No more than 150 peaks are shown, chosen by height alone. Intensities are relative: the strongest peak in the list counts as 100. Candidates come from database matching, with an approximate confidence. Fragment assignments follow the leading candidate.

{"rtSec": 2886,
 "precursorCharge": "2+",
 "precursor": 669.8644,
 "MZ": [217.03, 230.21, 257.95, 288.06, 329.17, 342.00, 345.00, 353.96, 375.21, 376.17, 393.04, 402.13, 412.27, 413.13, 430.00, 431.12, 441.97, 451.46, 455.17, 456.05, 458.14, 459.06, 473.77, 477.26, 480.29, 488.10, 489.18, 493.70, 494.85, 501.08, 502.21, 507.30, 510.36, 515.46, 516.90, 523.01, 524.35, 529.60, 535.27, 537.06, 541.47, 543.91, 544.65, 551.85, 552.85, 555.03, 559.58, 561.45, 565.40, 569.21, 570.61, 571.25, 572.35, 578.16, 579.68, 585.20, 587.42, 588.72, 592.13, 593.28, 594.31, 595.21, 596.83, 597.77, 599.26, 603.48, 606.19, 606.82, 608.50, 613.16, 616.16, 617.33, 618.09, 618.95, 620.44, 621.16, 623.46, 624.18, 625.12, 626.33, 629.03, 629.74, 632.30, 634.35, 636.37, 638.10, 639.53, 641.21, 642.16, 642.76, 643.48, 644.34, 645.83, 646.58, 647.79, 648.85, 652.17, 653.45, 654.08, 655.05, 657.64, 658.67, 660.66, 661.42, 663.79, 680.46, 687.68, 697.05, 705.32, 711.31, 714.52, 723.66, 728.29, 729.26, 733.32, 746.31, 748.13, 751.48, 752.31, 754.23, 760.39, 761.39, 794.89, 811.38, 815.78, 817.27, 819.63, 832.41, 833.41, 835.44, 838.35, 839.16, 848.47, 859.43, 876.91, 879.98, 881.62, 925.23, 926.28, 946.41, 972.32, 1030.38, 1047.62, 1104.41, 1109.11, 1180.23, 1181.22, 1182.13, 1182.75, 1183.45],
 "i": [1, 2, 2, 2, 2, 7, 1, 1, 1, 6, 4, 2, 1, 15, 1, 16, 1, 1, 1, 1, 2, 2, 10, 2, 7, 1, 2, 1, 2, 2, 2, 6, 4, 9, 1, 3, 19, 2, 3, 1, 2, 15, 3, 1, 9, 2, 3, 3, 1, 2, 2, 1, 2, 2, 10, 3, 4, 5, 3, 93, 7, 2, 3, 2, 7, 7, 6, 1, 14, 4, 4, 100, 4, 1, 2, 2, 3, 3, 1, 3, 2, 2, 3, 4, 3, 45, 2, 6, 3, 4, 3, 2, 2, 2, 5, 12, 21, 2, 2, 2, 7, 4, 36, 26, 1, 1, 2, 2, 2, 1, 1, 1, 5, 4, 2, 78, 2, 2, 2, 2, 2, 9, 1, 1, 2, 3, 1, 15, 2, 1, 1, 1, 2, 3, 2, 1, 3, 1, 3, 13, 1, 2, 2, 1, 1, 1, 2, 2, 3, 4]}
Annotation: 393.04 [y4]; 578.16 [y6]; 746.31 [y8]; 859.43 [y9]; 480.29 [b2]; 593.28 [b3]; 761.39 [b5]; 832.41 [b6]; 946.41 [b7]; 473.77 [b7(2+)]; 524.35 [b8(2+)]; 552.85 [b9(2+)]; 617.33 [b10(2+)]; 728.29 [y8-18]; 543.91 [b9-18(2+)]; 660.66 [precursor-18(2+)]; 594.31 [b3 isotope]; 833.41 [b6 isotope]
ID: [+229.1629]-HLIPAANTGES
Match probability: 99%
Next best: -
Mods: a TMT 6/10/11-plex tag on the N-terminus
Calculated monoisotopic mass: 1337.7142 Da
Backbone bonds with an ion: 8 of 10
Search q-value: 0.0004
Measured neutral mass: 1337.714 Da

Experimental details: Origin (species): Mus musculus. Conditions of this sample: material: jejunal tissue. Enzymatic digestion was performed using trypsin. Fragmentation by CID; spectra measured on Orbitrap Fusion Lumos. The fragment scans are low resolution (about ±0.5 m/z).